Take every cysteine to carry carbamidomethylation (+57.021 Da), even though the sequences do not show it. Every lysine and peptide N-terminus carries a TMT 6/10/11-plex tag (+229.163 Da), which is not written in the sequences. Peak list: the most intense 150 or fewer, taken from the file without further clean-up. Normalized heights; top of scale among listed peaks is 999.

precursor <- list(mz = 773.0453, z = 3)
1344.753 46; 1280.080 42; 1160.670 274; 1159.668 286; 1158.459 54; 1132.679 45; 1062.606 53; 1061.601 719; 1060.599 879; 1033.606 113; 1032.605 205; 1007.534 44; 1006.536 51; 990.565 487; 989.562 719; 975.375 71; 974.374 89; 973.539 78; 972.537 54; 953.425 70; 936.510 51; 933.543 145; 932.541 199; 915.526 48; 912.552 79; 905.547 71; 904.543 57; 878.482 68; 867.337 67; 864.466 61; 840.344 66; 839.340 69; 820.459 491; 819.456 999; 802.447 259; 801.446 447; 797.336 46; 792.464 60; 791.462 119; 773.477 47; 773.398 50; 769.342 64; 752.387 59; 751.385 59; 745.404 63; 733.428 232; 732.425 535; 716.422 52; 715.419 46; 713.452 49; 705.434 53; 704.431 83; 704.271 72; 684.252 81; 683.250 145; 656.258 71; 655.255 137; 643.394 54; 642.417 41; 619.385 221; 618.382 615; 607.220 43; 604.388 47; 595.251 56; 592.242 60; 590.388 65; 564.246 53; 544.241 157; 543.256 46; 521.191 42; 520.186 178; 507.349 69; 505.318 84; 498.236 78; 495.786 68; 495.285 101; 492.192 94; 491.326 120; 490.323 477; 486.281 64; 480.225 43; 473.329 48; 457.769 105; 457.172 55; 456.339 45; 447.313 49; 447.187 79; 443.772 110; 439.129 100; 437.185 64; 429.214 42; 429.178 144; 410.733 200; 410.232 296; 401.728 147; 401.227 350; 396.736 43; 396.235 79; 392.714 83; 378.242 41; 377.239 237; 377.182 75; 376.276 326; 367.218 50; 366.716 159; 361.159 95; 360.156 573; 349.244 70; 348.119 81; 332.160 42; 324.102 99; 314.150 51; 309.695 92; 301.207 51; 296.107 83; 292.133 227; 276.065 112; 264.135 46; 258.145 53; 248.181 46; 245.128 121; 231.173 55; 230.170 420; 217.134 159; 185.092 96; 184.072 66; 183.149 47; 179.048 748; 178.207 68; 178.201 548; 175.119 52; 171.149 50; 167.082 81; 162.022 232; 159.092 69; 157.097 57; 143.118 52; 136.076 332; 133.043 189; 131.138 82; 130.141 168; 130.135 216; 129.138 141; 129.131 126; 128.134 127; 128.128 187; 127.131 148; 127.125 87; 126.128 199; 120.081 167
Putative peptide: FLQNSLGAVPSPFDCYLC 0.99
Modifications: only the fixed ones
Error: +0.8 ppm
Backbone bonds with an ion: 12 of 17
Protein: Cystathionine gamma-lyase (Cth, Q8VCN5)
Protein's organism: Mus musculus
Termini: one end was not made by the enzyme
Stretches of unproven order: P10-S11, P12-Y16
Peak assignments: 179.048 (y1) | 292.133 (y2) | 974.374 (y7) | 1158.459 (y9) | 377.239 (b1) | 490.323 (b2) | 618.382 (b3) | 732.425 (b4) | 819.456 (b5) | 932.541 (b6) | 989.562 (b7) | 1060.599 (b8) | 1159.668 (b9) | 437.185 (y3-H2O) | 801.446 (b5-H2O) | 972.537 (b7-NH3) | 349.244 (a1) | 590.388 (a3) | 704.431 (a4) | 791.462 (a5) | 904.543 (a6) | 1032.605 (a8) | 157.097 (int(PS-CO)) | 167.082 (int(PS-H2O)) | 185.092 (int(PS)) | 217.134 (int(PF-CO)) | 245.128 (int(PF)) | 258.145 (int(SLG)) | 276.065 (int(DC)) | 296.107 (int(CY-CO)) | 314.150 (int(SPF-H2O)) | 324.102 (int(CY)) | 332.160 (int(SPF)) | 360.156 (int(PFD)) | 429.214 (int(PSPF)) | 439.129 (int(DCY)) | 447.187 (int(SPFD)) | 520.186 (int(PFDC)) | 544.241 (int(PSPFD)) | 683.250 (int(PFDCY)) | 704.271 (int(PSPFDC)) | 120.081 (imm. F) | 133.043 (imm. C(cam)) | 136.076 (imm. Y) | 230.170 (intact tag) | 126.128 (reporter) | 127.125 (reporter) | 127.131 (reporter) | 128.128 (reporter) | 128.134 (reporter) | 129.131 (reporter) | 129.138 (reporter) | 130.135 (reporter) | 130.141 (reporter) | 131.138 (reporter) | 231.173 (intact tag 13C) | 361.159 (int(PFD) 13C) | 378.242 (b1 13C) | 491.326 (b2 13C) | 521.191 (int(PFDC) 13C) | 619.385 (b3 13C) | 684.252 (int(PFDCY) 13C) | 705.434 (a4 13C) | 733.428 (b4 13C) | 792.464 (a5 13C) | 802.447 (b5-H2O 13C) | 820.459 (b5 13C) | 933.543 (b6 13C) | 975.375 (y7 13C) | 990.565 (b7 13C) | 1033.606 (a8 13C) | 1061.601 (b8 13C) | 1062.606 (b8 13C2) | 1160.670 (b9 13C)

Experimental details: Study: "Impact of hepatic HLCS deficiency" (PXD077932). Sample from Mus musculus. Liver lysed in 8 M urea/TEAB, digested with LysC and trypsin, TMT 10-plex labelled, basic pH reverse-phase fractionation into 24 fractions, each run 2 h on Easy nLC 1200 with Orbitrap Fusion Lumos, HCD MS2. Sample details: run type: fraction series; material: liver; genotype: Hlcs floxed; time: 24 h fasted; tmt mix: eGFP-injected control and iCre-injected Hlcs liver knockout; fraction: 12. Cleaved with trypsin. Instrument: Orbitrap Fusion Lumos; fragmentation: HCD.